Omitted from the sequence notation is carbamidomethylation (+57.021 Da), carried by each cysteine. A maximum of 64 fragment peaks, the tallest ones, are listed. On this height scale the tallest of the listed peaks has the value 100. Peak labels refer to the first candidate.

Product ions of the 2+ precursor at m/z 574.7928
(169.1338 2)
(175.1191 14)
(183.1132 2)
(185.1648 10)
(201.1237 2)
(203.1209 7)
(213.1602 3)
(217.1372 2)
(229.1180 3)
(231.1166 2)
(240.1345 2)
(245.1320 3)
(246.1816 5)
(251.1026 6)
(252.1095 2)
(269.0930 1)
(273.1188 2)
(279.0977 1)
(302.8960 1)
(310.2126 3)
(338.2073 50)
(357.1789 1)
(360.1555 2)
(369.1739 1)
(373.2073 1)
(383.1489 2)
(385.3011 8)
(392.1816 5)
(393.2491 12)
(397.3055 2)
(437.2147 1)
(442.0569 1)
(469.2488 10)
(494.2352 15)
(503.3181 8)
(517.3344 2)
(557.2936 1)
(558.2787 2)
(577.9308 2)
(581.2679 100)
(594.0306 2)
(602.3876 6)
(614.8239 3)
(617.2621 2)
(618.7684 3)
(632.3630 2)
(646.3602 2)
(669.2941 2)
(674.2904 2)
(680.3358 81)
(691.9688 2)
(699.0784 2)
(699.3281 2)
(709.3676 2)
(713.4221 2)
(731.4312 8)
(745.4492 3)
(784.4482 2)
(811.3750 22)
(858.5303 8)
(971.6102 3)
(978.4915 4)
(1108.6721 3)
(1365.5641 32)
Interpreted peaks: {"175.1191": "y1", "437.2147": "y3", "494.2352": "y4", "581.2679": "y5", "680.3358": "y6", "811.3750": "y7", "338.2073": "b3", "469.2488": "b4", "273.1188": "y2-NH3", "310.2126": "a3", "203.1209": "MV-CO internal", "217.1372": "LM-CO internal", "231.1166": "MV internal", "245.1320": "LM internal"}
ID: [Gln->pyro-Glu]-QILMVSGFDR
Estimated probability: 99%
Mods: cyclisation to pyroglutamate on the N-terminus
Elemental formula: C51H81N13O15S
Theoretical neutral mass: 1147.5696 Da
Error: +1.3 ppm
Share of listed intensity explained: 62%
Observed mass: 1147.571 Da
Order not fixed by the main ion series: Q1-L3, F8-D9
Likely also present: VLDYIKPDFVHILIDGTIVK/4 at m/z 575.33, with b2 213.1602, y2 246.1816, y5 517.3344, y6 632.3630, y7 745.4492, y8 858.5303, y9 971.6102, y10 1108.6721

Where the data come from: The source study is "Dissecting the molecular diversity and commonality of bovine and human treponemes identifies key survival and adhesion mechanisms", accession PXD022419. Sample details: organism: Treponema phagedenis; material: cell pellet. The peptides result from digestion with trypsin. Note that the instrument was Q Exactive.